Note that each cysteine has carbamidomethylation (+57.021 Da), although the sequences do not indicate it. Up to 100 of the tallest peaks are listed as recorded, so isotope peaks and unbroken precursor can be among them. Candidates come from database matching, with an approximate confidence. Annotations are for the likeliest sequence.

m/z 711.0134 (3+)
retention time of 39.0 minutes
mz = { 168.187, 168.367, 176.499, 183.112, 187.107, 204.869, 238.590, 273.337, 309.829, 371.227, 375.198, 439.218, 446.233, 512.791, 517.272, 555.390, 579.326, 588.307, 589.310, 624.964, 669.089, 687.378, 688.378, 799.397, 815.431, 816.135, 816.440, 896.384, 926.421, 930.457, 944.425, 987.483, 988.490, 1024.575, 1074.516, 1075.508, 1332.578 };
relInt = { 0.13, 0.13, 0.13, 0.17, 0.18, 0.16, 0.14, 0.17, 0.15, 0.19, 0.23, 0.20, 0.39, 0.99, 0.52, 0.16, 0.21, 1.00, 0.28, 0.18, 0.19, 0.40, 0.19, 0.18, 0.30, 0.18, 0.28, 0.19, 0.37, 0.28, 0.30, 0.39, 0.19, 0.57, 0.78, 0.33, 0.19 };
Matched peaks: y3 +AER = 375.198; y4 +A = 446.233; y5 +A = 517.272; y6 +A = 588.307; y7 +V = 687.378; y8 +Q = 815.431; y9 +D = 930.457; y10 +G = 987.483; y11 +S = 1074.516; b10 = 944.425; b4-NH3 = 439.218; b10-H2O = 926.421; y6 iso1 = 589.310; y7 iso1 = 688.378; y8 iso1 = 816.440; y10 iso1 = 988.490
Ranking:
  QVDIAGSDSALSGDQVAAAAER (confidence 0.90)
Elemental formula: C86H143N27O36
Calculated monoisotopic mass: 2130.0189 Da
Error: -0.3 ppm
Explained intensity: 55%
Bond coverage: 10 of 21
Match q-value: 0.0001

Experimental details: Sample organism: Mycolicibacterium smegmatis. Conditions of this sample: material: cells; genotype: ApeB-FLAG; treatment: anhydrotetracycline induction; dose: 10 ng/mL anhydrotetracycline; time: stationary phase (24 h); medium: Middlebrook 7H9 with 0.2% glycerol and 0.05% Tween 80; extract: anti-FLAG immunoprecipitation eluate. Enzyme used for proteolysis: trypsin. The spectra come from Orbitrap Fusion Lumos, and fragmentation was by HCD.